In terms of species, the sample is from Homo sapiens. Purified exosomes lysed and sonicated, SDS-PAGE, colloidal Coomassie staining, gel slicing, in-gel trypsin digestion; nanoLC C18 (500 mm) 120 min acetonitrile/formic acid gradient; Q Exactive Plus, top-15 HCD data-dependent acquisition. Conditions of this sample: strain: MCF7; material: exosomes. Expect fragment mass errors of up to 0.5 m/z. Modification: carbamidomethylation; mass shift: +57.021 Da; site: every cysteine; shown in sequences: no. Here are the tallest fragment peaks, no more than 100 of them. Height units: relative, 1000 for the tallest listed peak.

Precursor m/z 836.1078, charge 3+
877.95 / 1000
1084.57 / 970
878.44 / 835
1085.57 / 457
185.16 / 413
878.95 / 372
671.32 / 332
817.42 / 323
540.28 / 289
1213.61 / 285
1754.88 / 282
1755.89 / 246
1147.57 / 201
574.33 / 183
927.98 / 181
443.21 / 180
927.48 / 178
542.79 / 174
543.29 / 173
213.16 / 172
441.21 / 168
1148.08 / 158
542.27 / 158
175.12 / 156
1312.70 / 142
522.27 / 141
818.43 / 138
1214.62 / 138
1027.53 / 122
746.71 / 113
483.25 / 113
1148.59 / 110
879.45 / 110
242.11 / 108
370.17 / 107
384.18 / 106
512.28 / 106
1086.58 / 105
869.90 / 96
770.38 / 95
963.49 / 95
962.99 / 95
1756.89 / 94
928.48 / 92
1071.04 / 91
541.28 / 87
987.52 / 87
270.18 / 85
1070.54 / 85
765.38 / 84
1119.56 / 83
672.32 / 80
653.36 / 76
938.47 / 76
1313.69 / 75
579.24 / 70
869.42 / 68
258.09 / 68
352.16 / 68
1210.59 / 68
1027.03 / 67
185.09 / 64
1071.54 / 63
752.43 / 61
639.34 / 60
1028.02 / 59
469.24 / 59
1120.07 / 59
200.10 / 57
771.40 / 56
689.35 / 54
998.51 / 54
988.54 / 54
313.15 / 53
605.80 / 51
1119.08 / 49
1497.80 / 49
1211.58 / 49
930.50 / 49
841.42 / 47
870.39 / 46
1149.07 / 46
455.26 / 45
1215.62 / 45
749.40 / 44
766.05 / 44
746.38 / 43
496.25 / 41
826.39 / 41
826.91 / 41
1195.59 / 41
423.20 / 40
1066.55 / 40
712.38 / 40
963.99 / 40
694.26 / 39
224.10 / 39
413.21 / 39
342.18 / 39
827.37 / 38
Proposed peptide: GKLALGVLPQSYIHTSASLDIS[+79.9663]R, probability 75%; or GKLALGVLPQSYIHTSAS[+79.9663]LDISR, probability 20%
From protein: Large ribosomal subunit protein uL22m (MRPL22, Q9NWU5) | Precursor neutral mass: 2505.302 Da
Assigned peaks for the first candidate: 175.12 is y1, 242.11 is b5 2+, 352.16 is b4-H2O, 370.17 is b4, 455.26 is y3, 483.25 is b5, 512.28 is a6, 522.27 is b6-H2O, 540.28 is b6, 541.28 is b6 13C, 639.34 is b7, 671.32 is b13 2+, 752.43 is b8, 765.38 is y13 2+, 770.38 is y6, 771.40 is y6 13C, 817.42 is y22 3+, 841.42 is y7, 877.95 is y15 2+, 963.49 is y18-H3PO4 2+, 1754.88 is y15, 1755.89 is y15 13C